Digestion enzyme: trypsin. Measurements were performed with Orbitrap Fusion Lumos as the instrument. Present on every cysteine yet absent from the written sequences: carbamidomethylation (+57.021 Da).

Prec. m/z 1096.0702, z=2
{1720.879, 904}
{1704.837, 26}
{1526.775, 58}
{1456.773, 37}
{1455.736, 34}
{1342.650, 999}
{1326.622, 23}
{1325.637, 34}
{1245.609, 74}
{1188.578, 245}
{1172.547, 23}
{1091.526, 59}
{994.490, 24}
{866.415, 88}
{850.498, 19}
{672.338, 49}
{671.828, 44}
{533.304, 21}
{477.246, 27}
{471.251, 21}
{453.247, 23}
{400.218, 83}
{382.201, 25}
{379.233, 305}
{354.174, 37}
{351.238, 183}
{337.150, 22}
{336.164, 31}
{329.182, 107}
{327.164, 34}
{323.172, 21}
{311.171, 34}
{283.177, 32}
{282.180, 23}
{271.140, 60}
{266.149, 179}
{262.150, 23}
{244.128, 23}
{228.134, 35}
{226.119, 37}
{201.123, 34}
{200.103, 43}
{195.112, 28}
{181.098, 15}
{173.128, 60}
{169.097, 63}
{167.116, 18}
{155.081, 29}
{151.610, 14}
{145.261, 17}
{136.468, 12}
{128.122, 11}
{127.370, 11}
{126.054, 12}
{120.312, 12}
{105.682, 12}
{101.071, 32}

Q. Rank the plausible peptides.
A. TVQAAPPALPGPPGAPVNMYSR (secure, 99%)

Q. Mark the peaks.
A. 101.071 (immonium Q), 155.081 (int(PG)), 167.116 (int(PP-CO)), 169.097 (int(AP)), 173.128 (a2), 195.112 (int(PP)), 200.103 (int(QA)), 201.123 (b2), 226.119 (int(PGA)), 228.134 (int(VQ)), 262.150 (y2), 266.149 (int(APP)), 271.140 (int(QAA)), 282.180 (int(PAL)), 311.171 (b3-H2O), 323.172 (int(PPGA)), 329.182 (b3), 379.233 (int(PPAL)), 400.218 (b4), 453.247 (b5-H2O), 471.251 (b5), 477.246 (int(PGPPGA)), 533.304 (int(PPALPG)), 671.828 (y13++), 866.415 (y7), 1091.526 (y10), 1188.578 (y11), 1245.609 (y12), 1325.637 (y13-NH3), 1342.650 (y13), 1455.736 (y14), 1526.775 (y15), 1720.879 (y17)